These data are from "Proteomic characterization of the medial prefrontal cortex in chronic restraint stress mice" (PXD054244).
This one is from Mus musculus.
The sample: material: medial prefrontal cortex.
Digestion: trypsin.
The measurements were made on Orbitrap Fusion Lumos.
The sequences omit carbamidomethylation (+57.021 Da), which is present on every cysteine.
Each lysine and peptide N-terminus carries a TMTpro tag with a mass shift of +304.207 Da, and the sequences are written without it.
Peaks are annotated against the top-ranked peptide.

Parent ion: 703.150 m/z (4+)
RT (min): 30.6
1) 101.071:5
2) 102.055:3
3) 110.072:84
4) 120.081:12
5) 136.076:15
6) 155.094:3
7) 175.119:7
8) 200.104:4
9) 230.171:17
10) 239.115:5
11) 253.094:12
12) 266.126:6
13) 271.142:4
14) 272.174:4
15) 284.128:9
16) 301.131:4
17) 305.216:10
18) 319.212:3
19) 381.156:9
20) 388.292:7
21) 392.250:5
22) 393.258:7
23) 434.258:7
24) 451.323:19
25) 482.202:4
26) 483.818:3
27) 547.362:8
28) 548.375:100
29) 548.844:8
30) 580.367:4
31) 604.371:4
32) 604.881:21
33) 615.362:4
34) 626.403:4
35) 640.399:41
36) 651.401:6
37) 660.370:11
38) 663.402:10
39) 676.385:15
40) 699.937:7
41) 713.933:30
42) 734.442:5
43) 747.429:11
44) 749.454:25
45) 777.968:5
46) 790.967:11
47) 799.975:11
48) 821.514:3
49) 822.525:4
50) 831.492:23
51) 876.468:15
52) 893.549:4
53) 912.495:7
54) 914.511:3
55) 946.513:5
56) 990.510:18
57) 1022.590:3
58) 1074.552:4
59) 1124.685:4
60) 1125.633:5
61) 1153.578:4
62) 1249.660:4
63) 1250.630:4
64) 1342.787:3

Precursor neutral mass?
2808.571 Da, from (m/z − 1.00728) × 4.

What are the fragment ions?
451.323 y1 +K; 548.375 y2 +P; 663.402 y3 +D; 734.442 y4 +A; 831.492 y5 +P; 946.513 y6 +D; 483.818 b3++ +KTQ; 604.881 b5++ +EL; 640.399 b6++ +A; 713.933 b7++ +F; 749.454 b8++ +A; 799.975 b9++ +T; 660.370 b12+++ +HQD; 790.967 b9-H2O++; 239.115 internal-TH; 266.126 internal-HQ; 284.128 internal-DPA; 381.156 internal-HQD; 482.202 internal-THQD; 101.071 imm. Q; 102.055 imm. E; 110.072 imm. H; 120.081 imm. F; 305.216 intact tag

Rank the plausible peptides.
KTQELAFATHQDPADPK
Probability: 0.99

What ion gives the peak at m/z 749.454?
m/z 749.454 represents b8++, namely the first 8 residues (KTQELAFA), charge 2+.

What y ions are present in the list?
y1, y2, y3, y4, y5 and y6.

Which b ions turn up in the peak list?
b3, b5, b6, b7, b8, b9 and b12.

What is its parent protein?
Dedicator of cytokinesis protein 7 (Dock7, Q8R1A4), residues 1993 to 2009.